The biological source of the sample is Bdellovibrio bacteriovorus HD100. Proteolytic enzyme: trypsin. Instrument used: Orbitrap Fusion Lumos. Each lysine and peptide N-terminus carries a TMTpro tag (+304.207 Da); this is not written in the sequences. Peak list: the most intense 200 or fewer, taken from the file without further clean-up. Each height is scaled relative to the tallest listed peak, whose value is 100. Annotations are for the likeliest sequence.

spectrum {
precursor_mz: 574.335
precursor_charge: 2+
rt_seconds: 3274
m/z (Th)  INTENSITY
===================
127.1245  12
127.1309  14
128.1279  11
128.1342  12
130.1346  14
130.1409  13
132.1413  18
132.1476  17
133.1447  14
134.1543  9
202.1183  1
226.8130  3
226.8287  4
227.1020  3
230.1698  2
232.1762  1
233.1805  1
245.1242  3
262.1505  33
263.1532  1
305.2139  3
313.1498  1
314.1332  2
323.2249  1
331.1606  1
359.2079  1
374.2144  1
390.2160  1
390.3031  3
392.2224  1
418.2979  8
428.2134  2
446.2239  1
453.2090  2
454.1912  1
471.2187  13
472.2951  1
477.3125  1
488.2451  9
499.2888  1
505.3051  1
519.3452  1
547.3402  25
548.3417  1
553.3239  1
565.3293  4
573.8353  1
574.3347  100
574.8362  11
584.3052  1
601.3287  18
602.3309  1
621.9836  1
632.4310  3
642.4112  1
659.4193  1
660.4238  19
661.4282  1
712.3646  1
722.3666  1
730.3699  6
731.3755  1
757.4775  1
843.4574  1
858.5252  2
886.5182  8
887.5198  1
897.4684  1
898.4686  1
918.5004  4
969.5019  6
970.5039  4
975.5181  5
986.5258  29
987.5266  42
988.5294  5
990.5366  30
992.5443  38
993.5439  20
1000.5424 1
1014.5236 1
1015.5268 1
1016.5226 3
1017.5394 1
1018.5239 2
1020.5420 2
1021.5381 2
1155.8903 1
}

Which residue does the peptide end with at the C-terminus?
R, that is, arginine.

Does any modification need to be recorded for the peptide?
Negative.

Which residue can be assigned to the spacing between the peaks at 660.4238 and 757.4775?
The interval measures 97.0537 and matches proline (P), residue mass 97.0528.

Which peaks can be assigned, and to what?
y2 +SR 262.15; y4 +PE 488.25; y5 +I 601.33; y6 +E 730.37; b1 +I 418.30; b2 +E 547.34; b3 +I 660.42; b4 +P 757.48; b5 +E 886.52; y2-NH3 245.12; y4-NH3 471.22; y5-NH3 584.31; y6-H2O 712.36; b3-H2O 642.41; a1 390.30; a2 519.35; a3 632.43; a5 858.53; prec-H2O++ 565.33; prec++ 574.33; internal-PE 227.10; internal-PES 314.13; cleaved tag 305.21; reporter 127.12; reporter 127.13; reporter 128.13; reporter 128.13; reporter 130.13; reporter 130.14; reporter 132.14; reporter 132.15; reporter 133.14; reporter 134.15; y2 iso1 263.15; b2 iso1 548.34; prec++ iso1 574.84; y5 iso1 602.33; b3 iso1 661.43; y6 iso1 731.38; b5 iso1 887.52

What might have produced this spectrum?
  IEIPESR - 95%

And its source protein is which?
Serine protein kinase (prkA, Q6MR70), residues 584 to 590.

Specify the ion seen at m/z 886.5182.
Peak at m/z 886.5182, assigned b5: the first 5 residues (IEIPE), charge 1+.

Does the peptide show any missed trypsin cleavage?
None were missed.